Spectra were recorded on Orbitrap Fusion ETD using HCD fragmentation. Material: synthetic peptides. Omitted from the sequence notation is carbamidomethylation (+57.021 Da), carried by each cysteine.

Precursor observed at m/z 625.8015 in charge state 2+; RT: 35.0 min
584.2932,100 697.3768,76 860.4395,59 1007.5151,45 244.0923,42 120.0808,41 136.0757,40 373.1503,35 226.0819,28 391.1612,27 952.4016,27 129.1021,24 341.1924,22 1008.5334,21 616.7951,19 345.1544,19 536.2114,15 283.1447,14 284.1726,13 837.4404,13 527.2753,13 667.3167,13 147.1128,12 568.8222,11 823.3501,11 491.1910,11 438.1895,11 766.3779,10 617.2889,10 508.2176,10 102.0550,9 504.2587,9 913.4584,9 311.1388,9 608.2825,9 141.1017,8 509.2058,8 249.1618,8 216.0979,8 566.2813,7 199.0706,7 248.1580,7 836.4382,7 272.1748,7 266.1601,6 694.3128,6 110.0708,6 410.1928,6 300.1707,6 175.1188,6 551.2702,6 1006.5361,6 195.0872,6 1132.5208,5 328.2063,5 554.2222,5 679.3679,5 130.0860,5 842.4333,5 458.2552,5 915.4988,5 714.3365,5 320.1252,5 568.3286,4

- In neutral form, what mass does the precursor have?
  From (m/z − 1.00728) × 2 we get 1249.588 Da.

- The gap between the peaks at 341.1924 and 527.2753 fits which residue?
  The residue matching the gap of 186.0829 is tryptophan (W), residue mass 186.0793.

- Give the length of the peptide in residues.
  Length: 10 residues.

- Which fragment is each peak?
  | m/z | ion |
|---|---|
| 102.0550 | a1 |
| 110.0708 | imm. H |
| 120.0808 | imm. F |
| 129.1021 | y1-H2O |
| 130.0860 | y1-NH3 |
| 136.0757 | imm. Y |
| 147.1128 | y1 |
| 195.0872 | int GH |
| 216.0979 | a2 |
| 226.0819 | b2-H2O |
| 244.0923 | b2 |
| 266.1601 | y2-H2O |
| 283.1447 | int FY-CO |
| 284.1726 | y2 |
| 311.1388 | int FY |
| 341.1924 | y3 |
| 373.1503 | b3-H2O |
| 391.1612 | b3 |
| 438.1895 | int GWGH |
| 504.2587 | y8 2+ |
| 527.2753 | y4 |
| 536.2114 | b4-H2O |
| 554.2222 | b4 |
| 584.2932 | y5 |
| 616.7951 | precursor-H2O 2+ |
| 617.2889 | precursor-NH3 2+ |
| 667.3167 | b5 |
| 697.3768 | y6 |
| 860.4395 | y7 |
| 1007.5151 | y8 |
| 1008.5334 | y8 isotope |

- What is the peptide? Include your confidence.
  ENFYIGWGHK [99%]

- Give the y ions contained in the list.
  y1, y2, y3, y4, y5, y6, y7 and y8.

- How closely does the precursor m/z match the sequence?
  The calculated m/z is 625.8013, so the error is +0.4 ppm.